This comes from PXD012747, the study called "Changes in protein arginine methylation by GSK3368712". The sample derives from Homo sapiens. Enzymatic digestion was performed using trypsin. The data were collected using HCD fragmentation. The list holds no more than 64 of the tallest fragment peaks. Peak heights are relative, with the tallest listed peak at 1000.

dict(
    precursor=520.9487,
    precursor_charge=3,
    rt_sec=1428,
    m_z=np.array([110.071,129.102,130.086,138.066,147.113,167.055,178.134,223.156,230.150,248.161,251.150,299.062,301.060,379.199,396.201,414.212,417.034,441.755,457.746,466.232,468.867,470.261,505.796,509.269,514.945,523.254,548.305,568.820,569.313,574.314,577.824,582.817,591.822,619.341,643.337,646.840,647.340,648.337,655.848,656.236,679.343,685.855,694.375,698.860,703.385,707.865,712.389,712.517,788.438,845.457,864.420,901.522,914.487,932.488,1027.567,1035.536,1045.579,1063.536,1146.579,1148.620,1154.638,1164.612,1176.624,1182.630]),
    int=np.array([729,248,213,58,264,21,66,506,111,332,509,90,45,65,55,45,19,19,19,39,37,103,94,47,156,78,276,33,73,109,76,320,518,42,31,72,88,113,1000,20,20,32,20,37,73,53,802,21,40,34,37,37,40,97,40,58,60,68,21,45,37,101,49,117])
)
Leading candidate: HLYLR[Methyl]GGAGVGSMTK
Conf.: 99%
Runners-up: none
Theoretical neutral mass: 1559.8242 Da; Precursor error: +0.0 ppm; Share of listed intensity explained: 82%; Bond coverage: 11 of 14; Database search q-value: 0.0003; Precursor neutral mass: 1559.824 Da; Stretches of unproven order: L4-R5, G6-A8
Assignments: 110.071 [imm(H)], 129.102 [y1-18], 130.086 [y1-17], 147.113 [y1], 223.156 [a2], 230.150 [y2-18], 248.161 [y2], 251.150 [b2], 379.199 [y3], 396.201 [b3-18], 414.212 [b3], 441.755 [b8^2], 466.232 [y4], 470.261 [b9^2], 514.945 [p-18^3], 523.254 [y5], 548.305 [b11^2], 574.314 [y12^2], 582.817 [b12-18^2], 591.822 [b12^2], 646.840 [y13-18^2], 647.340 [y13-18^2 isotope], 648.337 [b13-18^2], 655.848 [y13^2], 679.343 [y7], 698.860 [b14-18^2], 703.385 [y14-18^2], 707.865 [b14^2], 712.389 [y14^2], 864.420 [y10], 1154.638 [a12], 1182.630 [b12]